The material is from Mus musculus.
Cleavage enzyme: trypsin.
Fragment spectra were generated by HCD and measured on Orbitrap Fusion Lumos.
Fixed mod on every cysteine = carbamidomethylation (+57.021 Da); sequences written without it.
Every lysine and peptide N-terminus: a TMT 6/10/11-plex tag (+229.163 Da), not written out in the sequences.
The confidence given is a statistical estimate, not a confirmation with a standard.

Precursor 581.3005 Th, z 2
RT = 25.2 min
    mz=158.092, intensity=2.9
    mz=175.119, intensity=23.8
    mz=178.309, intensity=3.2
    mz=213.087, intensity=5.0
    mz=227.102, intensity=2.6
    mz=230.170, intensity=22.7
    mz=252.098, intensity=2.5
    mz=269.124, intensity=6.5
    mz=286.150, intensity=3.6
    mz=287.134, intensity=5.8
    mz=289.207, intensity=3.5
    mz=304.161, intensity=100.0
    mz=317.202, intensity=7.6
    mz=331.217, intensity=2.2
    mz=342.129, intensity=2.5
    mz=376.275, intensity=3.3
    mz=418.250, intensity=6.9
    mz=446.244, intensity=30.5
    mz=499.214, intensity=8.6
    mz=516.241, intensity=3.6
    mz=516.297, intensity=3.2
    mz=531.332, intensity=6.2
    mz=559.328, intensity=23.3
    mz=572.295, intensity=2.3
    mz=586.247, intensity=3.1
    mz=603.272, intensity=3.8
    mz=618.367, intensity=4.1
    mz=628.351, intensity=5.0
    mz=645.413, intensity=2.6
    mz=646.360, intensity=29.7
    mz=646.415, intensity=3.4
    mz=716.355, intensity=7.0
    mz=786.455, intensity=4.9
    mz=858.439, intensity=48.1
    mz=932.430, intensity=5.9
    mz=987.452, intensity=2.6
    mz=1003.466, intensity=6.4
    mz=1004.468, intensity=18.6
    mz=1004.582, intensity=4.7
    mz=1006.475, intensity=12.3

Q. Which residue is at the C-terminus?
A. Residue: arginine (R).

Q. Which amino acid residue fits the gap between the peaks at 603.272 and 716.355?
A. For a gap of 113.083, the match is leucine or isoleucine (L/I), with residue mass 113.084.

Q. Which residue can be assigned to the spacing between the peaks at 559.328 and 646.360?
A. Spacing 87.032 -> serine (S), residue mass 87.032.

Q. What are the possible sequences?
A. SEISPDER
Est. probability: 99%

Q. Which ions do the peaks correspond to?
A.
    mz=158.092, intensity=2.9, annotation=y1-17
    mz=175.119, intensity=23.8, annotation=y1
    mz=178.309, intensity=3.2, annotation=none
    mz=213.087, intensity=5.0, annotation=int PD
    mz=227.102, intensity=2.6, annotation=none
    mz=230.170, intensity=22.7, annotation=cleaved tag
    mz=252.098, intensity=2.5, annotation=none
    mz=269.124, intensity=6.5, annotation=none
    mz=286.150, intensity=3.6, annotation=y2-18
    mz=287.134, intensity=5.8, annotation=y2-17
    mz=289.207, intensity=3.5, annotation=a1
    mz=304.161, intensity=100.0, annotation=y2
    mz=317.202, intensity=7.6, annotation=b1
    mz=331.217, intensity=2.2, annotation=none
    mz=342.129, intensity=2.5, annotation=int PDE
    mz=376.275, intensity=3.3, annotation=none
    mz=418.250, intensity=6.9, annotation=a2
    mz=446.244, intensity=30.5, annotation=b2
    mz=499.214, intensity=8.6, annotation=y4-17
    mz=516.241, intensity=3.6, annotation=y4
    mz=516.297, intensity=3.2, annotation=none
    mz=531.332, intensity=6.2, annotation=a3
    mz=559.328, intensity=23.3, annotation=b3
    mz=572.295, intensity=2.3, annotation=parent-18(2+)
    mz=586.247, intensity=3.1, annotation=y5-17
    mz=603.272, intensity=3.8, annotation=y5
    mz=618.367, intensity=4.1, annotation=a4
    mz=628.351, intensity=5.0, annotation=b4-18
    mz=645.413, intensity=2.6, annotation=none
    mz=646.360, intensity=29.7, annotation=b4
    mz=646.415, intensity=3.4, annotation=none
    mz=716.355, intensity=7.0, annotation=y6
    mz=786.455, intensity=4.9, annotation=none
    mz=858.439, intensity=48.1, annotation=b6
    mz=932.430, intensity=5.9, annotation=none
    mz=987.452, intensity=2.6, annotation=none
    mz=1003.466, intensity=6.4, annotation=none
    mz=1004.468, intensity=18.6, annotation=none
    mz=1004.582, intensity=4.7, annotation=none
    mz=1006.475, intensity=12.3, annotation=none